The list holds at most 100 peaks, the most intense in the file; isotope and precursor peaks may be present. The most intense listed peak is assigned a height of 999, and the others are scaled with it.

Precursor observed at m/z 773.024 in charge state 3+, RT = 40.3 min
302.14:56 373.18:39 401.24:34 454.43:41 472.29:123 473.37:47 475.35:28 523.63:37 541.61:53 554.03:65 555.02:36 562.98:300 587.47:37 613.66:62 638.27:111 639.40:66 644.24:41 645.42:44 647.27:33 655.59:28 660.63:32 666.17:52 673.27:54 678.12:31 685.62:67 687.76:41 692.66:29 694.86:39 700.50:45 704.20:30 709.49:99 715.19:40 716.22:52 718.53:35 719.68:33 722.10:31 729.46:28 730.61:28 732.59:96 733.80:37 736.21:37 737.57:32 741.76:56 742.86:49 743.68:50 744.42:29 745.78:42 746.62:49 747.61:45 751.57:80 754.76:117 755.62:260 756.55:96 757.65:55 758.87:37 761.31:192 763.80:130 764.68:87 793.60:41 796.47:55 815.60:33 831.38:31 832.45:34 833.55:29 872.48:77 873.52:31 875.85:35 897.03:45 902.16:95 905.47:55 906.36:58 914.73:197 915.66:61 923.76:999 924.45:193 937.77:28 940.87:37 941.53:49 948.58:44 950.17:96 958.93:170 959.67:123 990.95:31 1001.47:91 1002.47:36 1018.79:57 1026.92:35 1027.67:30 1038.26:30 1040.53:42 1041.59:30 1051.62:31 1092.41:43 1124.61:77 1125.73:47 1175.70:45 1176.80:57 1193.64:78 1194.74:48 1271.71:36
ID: VSDVAPYTDGSTPSGSSAYEK(+43.01)R (0.90)
Modified residues: carbamylation on K21; Molecular formula: C97H149N27O39; Matched intensity: 40%; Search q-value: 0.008; Source protein: Pyruvate:ferredoxin oxidoreductase (SAMN02745229_01393, A0A1M5XY24); Protein positions: 661-682; Protein's organism: Butyrivibrio fibrisolvens; Measured neutral mass: 2316.050 Da
Peak assignments: [(302.14, "b3"), (401.24, "b4"), (472.29, "b5"), (473.37, "b5 13C"), (475.35, "y3"), (562.98, "y10^2"), (638.27, "y4"), (709.49, "y5"), (761.31, "b16^2"), (796.47, "y6"), (914.73, "y17-H2O^2"), (923.76, "y17^2"), (948.58, "b9"), (950.17, "y18-H2O^2"), (958.93, "y18^2"), (1124.61, "y10"), (1125.73, "y10 13C"), (1193.64, "b12"), (1194.74, "b12 13C")]

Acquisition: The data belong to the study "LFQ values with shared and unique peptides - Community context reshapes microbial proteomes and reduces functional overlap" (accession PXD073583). Recorded for this sample: medium: YCFA medium. The sample was digested using trypsin. Frag. method: CID. Fragment tolerance: 0.5 m/z.